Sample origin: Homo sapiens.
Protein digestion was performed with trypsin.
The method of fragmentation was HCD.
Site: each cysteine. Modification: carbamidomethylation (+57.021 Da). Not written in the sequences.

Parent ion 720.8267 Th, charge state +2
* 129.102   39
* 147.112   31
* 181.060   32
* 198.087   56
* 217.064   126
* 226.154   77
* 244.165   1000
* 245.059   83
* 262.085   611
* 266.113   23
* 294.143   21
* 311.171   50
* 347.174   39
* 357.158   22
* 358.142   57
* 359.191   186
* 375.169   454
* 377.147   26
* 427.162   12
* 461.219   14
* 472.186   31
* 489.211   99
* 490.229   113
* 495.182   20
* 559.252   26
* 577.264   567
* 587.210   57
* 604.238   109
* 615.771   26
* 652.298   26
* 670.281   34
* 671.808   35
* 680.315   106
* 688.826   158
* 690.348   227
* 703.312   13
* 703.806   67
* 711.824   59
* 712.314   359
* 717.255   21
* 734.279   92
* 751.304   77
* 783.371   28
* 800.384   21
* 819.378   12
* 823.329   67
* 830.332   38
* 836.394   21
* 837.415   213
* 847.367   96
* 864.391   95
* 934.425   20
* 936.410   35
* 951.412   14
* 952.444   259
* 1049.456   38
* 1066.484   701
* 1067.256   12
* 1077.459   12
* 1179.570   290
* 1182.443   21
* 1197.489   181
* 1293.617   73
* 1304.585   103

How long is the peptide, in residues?
The peptide is 12 residues long.

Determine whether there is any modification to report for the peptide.
Yes. Modification list: oxidation on M1.

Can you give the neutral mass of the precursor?
The calculation (m/z − 1.00728) × 2 returns 1439.639 Da.

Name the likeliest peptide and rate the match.
M(ox)NLNDFISMDPK (0.99)

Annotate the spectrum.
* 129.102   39 y1-H2O
* 147.112   31 y1
* 181.060   32 ?
* 198.087   56 b2-CH4SO
* 217.064   126 ?
* 226.154   77 y2-H2O
* 244.165   1000 y2
* 245.059   83 b2-NH3
* 262.085   611 b2
* 266.113   23 ?
* 294.143   21 ?
* 311.171   50 b3-CH4SO
* 347.174   39 a3
* 357.158   22 b3-H2O
* 358.142   57 b3-NH3
* 359.191   186 y3
* 375.169   454 b3
* 377.147   26 int(NDF)
* 427.162   12 ?
* 461.219   14 a4
* 472.186   31 b4-NH3
* 489.211   99 b4
* 490.229   113 y4
* 495.182   20 ?
* 559.252   26 y5-H2O
* 577.264   567 y5
* 587.210   57 b5-NH3
* 604.238   109 b5
* 615.771   26 ?
* 652.298   26 ?
* 670.281   34 ?
* 671.808   35 ?
* 680.315   106 ?
* 688.826   158 p-CH4SO^2
* 690.348   227 y6
* 703.312   13 ?
* 703.806   67 ?
* 711.824   59 p-H2O^2
* 712.314   359 p-NH3^2
* 717.255   21 ?
* 734.279   92 b6-NH3
* 751.304   77 b6
* 783.371   28 ?
* 800.384   21 ?
* 819.378   12 ?
* 823.329   67 ?
* 830.332   38 ?
* 836.394   21 a7
* 837.415   213 y7
* 847.367   96 b7-NH3
* 864.391   95 b7
* 934.425   20 y8-H2O
* 936.410   35 ?
* 951.412   14 ?
* 952.444   259 y8
* 1049.456   38 y9-NH3
* 1066.484   701 y9
* 1067.256   12 ?
* 1077.459   12 ?
* 1179.570   290 y10
* 1182.443   21 ?
* 1197.489   181 b10
* 1293.617   73 y11
* 1304.585   103 ?

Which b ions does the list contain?
b2, b3, b4, b5, b6, b7 and b10.

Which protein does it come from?
Protein N-terminal glutamine amidohydrolase (NTAQ1, Q96HA8), residues 173 to 184.